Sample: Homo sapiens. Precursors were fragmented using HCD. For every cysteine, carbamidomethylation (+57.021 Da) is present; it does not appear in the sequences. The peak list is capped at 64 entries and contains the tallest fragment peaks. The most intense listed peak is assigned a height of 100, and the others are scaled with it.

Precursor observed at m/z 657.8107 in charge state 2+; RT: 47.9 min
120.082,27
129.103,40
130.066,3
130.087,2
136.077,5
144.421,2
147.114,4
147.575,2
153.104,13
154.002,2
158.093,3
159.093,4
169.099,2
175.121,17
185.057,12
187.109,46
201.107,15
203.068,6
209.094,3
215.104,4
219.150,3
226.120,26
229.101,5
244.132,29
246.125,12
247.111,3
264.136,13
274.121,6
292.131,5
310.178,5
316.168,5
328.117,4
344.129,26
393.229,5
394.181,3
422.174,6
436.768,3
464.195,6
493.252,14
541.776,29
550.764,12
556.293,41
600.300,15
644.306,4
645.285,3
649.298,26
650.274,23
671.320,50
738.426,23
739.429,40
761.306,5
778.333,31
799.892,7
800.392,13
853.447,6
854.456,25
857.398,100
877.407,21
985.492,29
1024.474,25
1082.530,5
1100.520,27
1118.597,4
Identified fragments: {"120.082": "imm(F)", "136.077": "imm(Y)", "158.093": "y1-NH3", "159.093": "imm(W)", "175.121": "y1", "187.109": "a2", "215.104": "b2", "244.132": "internal DK", "393.229": "y3", "493.252": "y7 2+", "550.764": "y8 2+", "556.293": "y4", "600.300": "y9 2+", "644.306": "b5", "649.298": "prec-NH3 2+", "671.320": "y5", "857.398": "y6", "985.492": "y7", "1100.520": "y8"}
Candidate: DVDKWDYFAR (near certain)
Error: +2.1 ppm; Share of listed intensity explained: 48%; Source protein: Deoxynucleoside triphosphate triphosphohydrolase SAMHD1 (SAMHD1, Q9Y3Z3); Protein positions: 309-318